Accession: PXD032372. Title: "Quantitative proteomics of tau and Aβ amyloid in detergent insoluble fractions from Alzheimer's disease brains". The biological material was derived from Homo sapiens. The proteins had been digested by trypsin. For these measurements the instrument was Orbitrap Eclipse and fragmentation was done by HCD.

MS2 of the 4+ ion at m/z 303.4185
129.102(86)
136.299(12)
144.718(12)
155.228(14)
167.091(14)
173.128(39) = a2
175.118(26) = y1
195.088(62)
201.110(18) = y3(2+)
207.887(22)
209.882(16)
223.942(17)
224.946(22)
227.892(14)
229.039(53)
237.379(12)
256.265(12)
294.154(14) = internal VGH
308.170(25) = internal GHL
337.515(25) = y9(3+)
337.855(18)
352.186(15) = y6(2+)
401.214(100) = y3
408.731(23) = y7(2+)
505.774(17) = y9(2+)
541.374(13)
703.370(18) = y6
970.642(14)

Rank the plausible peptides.
TVGHLSSKPER (prob. 99%)

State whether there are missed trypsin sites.
Count: 0.

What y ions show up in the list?
y1, y3, y6, y7 and y9.

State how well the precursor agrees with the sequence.
The error is -1.4 ppm, given a calculated m/z of 303.4189.